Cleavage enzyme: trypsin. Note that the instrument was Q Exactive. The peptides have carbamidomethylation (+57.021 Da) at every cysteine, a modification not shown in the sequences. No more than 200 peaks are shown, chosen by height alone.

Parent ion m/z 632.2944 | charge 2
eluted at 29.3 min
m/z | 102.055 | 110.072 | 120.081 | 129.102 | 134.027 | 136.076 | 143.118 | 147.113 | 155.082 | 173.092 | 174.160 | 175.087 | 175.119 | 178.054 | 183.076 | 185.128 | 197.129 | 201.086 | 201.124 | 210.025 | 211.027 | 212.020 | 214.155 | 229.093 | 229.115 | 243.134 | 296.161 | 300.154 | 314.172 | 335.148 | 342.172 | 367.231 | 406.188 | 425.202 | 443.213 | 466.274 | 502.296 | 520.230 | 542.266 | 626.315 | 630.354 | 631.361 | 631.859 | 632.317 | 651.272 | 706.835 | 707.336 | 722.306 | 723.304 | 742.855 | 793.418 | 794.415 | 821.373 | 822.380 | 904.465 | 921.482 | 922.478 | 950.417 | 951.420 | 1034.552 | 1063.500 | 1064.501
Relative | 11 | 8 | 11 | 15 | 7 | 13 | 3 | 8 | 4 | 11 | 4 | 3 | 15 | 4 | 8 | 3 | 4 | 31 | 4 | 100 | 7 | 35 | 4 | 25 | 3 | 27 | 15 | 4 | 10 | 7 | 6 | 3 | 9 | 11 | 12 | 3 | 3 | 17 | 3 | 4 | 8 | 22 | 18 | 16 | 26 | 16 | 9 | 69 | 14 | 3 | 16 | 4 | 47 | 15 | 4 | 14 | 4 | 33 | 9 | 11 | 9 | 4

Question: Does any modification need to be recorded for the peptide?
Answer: No, none to report.

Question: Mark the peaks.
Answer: 175.119 y1 | 335.148 y2 | 406.188 y3 | 520.230 y4 | 651.272 y5 | 722.306 y6 | 821.373 y7 | 950.417 y8 | 1063.500 y9 | 201.086 b2 | 314.172 b3 | 443.213 b4 | 183.076 b2-H2O | 296.161 b3-H2O | 425.202 b4-H2O | 102.055 a1 | 173.092 a2 | 185.128 internal-AL | 243.134 internal-LE | 300.154 internal-EVA | 723.304 y6+i | 822.380 y7+i | 951.420 y8+i | 1064.501 y9+i

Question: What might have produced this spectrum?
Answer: EALEVAMNACR [99%]

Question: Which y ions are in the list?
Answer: y1, y2, y3, y4, y5, y6, y7, y8 and y9.

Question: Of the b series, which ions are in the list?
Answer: b2, b3 and b4.